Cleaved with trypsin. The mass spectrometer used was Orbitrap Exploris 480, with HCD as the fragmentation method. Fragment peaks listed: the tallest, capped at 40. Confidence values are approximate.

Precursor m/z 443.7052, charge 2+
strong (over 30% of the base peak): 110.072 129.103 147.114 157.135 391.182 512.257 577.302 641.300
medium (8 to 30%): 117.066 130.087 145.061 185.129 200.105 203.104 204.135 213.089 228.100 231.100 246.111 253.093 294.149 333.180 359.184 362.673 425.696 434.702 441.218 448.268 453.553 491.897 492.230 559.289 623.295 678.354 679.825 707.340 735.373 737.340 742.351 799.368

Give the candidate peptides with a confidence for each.
1) SGTEAFM[Oxidation]K 99%

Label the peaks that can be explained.
117.066 a2 | 129.103 y1-H2O | 130.087 y1-NH3 | 145.061 b2 | 147.114 y1 | 203.104 internal TE-CO | 213.089 internal TE-H2O | 228.100 b3-H2O | 231.100 internal TE | 246.111 b3 | 294.149 y2 | 362.673 y6-H2O++ | 391.182 y7-H2O++ | 434.702 parent-H2O++ | 441.218 y3 | 512.257 y4 | 577.302 y5-CH4SO | 623.295 y5-H2O | 641.300 y5 | 678.354 y6-CH4SO | 735.373 y7-CH4SO | 742.351 y6 | 799.368 y7

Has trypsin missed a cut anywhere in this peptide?
There are none.